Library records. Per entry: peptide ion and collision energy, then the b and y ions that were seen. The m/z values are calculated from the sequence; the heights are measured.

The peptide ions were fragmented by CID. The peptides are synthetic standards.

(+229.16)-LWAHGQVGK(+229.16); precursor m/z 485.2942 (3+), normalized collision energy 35
343.254/3.0 b1
359.226/2.0 y5++
369.218/36.0 b4++
376.276/8.0 y1
397.729/25.0 b5++
427.756/12.0 y6++
433.297/100.0 y2
461.758/87.0 b6++
511.293/37.0 b7++
529.334/5.0 b2
532.366/63.0 y3
539.803/4.0 b8++
556.314/2.0 y8++
600.371/38.0 b3
660.424/13.0 y4
717.446/33.0 y5
737.430/19.0 b4
794.451/7.0 b5

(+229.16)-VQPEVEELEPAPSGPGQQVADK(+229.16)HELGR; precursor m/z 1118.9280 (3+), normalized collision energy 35
329.239/5.0 b1
345.224/3.0 y3
457.297/25.0 b2
474.267/4.0 y4
484.796/34.0 y6++
542.309/2.0 y7++
611.326/10.0 y5
627.362/2.0 y9++
683.393/14.0 b4
691.391/3.0 y10++
755.420/3.0 y11++
782.461/12.0 b5
783.931/1.0 y12++
832.458/14.0 y13++
860.968/12.0 y14++
904.484/2.0 y15++
911.504/15.0 b6
953.011/59.0 y16++
968.584/22.0 y6
988.529/7.0 y17++
1037.056/100.0 y18++
1040.546/21.0 b7
1083.611/11.0 y7
1153.630/15.0 b8
1154.648/14.0 y8
1158.119/9.0 y20++
1222.640/8.0 y21++
1253.716/4.0 y9
1282.673/60.0 b9
1287.161/6.0 y22++
1336.696/5.0 y23++
1372.729/8.0 b22++
1379.726/4.0 b10
1381.775/3.0 y10
1401.217/4.0 y24++
1441.258/12.0 b23++
1449.743/47.0 y25++
1450.763/52.0 b11
1505.780/17.0 b24++
1513.773/2.0 y26++
1562.322/2.0 b25++
1566.855/2.0 y12
1590.833/3.0 b26++
1634.848/3.0 b13
1663.908/3.0 y13
1691.869/3.0 b14
1720.929/3.0 y14
1807.961/2.0 y15
1905.014/4.0 y16

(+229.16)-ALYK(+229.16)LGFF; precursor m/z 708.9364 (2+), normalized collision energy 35
301.207/22.0 b1
313.155/3.0 y2
414.291/22.0 b2
467.810/61.0 b4++
502.294/2.0 y6++
524.352/49.0 b5++
552.863/92.0 b6++
577.355/17.0 b3
626.397/100.0 b7++
840.518/23.0 y5
934.613/4.0 b4
1003.581/41.0 y6
1047.697/2.0 b5
1104.718/3.0 b6
1116.666/36.0 y7

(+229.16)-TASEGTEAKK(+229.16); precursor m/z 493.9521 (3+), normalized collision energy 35
252.689/7.4 y2++
288.208/45.8 y3++
331.218/4.3 b1
352.729/7.4 y4++
376.276/100.0 y1
402.255/11.7 b2
403.253/21.3 y5++
431.763/63.8 y6++
489.287/5.3 b3
504.371/41.5 y2
539.801/4.3 y8++
552.790/10.6 b9++
575.408/28.7 y3
618.330/33.0 b4
675.351/20.2 b5
704.450/8.5 y4
776.399/16.0 b6
905.441/27.7 b7
976.478/10.6 b8

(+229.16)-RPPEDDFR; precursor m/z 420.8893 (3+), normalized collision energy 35
322.187/43.0 y2
355.213/2.0 b4++
412.727/6.0 b5++
437.214/1.0 y3
470.240/100.0 b6++
543.775/3.0 b7++
552.241/3.0 y4

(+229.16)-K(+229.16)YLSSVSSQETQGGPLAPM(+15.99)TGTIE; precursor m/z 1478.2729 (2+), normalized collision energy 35
520.261/3.4 y5
587.428/10.3 b1
750.491/10.3 b2
764.349/100.0 y7
835.387/8.6 y8
863.576/13.8 b3
898.993/6.9 b12++
927.504/8.6 b13++
950.608/12.1 b4
956.015/17.2 b14++
1004.541/5.2 b15++
1037.640/15.5 b5
1045.523/25.9 y10
1061.083/51.7 b16++
1096.602/94.8 b17++
1102.545/6.9 y11
1136.708/53.5 b6
1145.128/8.6 b18++
1159.566/19.0 y12
1218.646/5.2 b19++
1223.740/19.0 b7
1287.625/24.1 y13
1297.680/5.2 b21++
1310.772/6.9 b8
1348.204/20.7 b22++
1388.673/13.8 y14
1404.746/36.2 b23++
1438.831/13.8 b9
1567.873/27.6 b10
1645.774/5.2 y16
1668.921/22.4 b11
1796.979/77.6 b12
1819.838/5.2 y18
1854.001/29.3 b13
1911.022/46.6 b14

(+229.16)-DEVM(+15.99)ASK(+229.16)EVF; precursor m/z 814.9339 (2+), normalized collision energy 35
345.197/26.7 b1
474.240/37.3 b2
573.308/28.0 b3
618.339/17.3 b7++
682.860/100.0 b8++
720.344/10.7 b4
732.394/100.0 b9++
751.455/13.3 y4
791.381/9.3 b5
838.487/21.3 y5
878.413/5.3 b6
909.524/21.3 y6
1056.560/13.3 y7
1155.628/13.3 y8
1284.671/12.0 y9

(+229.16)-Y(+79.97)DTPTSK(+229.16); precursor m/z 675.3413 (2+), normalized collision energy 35
331.208/2.0 y4++
376.276/38.0 y1
381.732/2.0 y5++
439.245/6.0 y6++
463.308/12.0 y2
473.200/20.0 b1
564.355/4.0 y3
588.227/100.0 b2
661.408/46.0 y4
689.274/10.0 b3
762.456/93.0 y5
786.327/2.0 b4
877.483/16.0 y6
887.375/4.0 b5
974.407/9.0 b6

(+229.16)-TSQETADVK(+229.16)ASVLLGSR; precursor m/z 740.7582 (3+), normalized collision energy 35
319.172/1.0 y3
331.218/2.0 b1
418.250/2.0 b2
432.257/2.0 y4
545.341/3.0 y5
546.308/4.0 b3
580.372/4.0 y9++
629.906/100.0 y10++
644.409/3.0 y6
675.351/10.0 b4
687.419/6.0 y11++
709.898/14.0 b9++
722.938/4.0 y12++
745.417/2.0 b10++
773.462/9.0 y13++
776.399/4.0 b5
788.933/7.0 b11++
802.478/6.0 y8
837.983/11.0 y14++
847.436/3.0 b6
895.009/15.0 b13++
902.012/3.0 y15++
945.528/11.0 y16++
951.551/7.0 b14++
962.463/37.0 b7
980.062/3.0 b15++
1023.578/12.0 b16++
1061.531/1.0 b8
1159.736/2.0 y9
1258.804/1.0 y10

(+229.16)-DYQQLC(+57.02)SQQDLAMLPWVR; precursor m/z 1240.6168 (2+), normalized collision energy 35
345.197/2.0 b1
460.267/1.0 y3
508.260/10.0 b2
557.319/55.0 y4
636.319/25.0 b3
670.404/24.0 y5
764.378/39.0 b4
801.444/19.0 y6
802.390/7.0 y13++
872.481/27.0 y7
877.462/38.0 b5
985.565/100.0 y8
986.990/40.0 y16++
1037.492/27.0 b6
1100.592/18.0 y9
1124.524/8.0 b7
1228.651/6.0 y10
1252.583/11.0 b8
1356.709/9.0 y11
1380.641/13.0 b9
1443.741/27.0 y12
1495.668/71.0 b10
1603.772/39.0 y13
1608.753/18.0 b11
1679.790/22.0 b12
1716.856/22.0 y14
1810.830/27.0 b13
1844.915/9.0 y15
1923.914/36.0 b14
1972.973/3.0 y16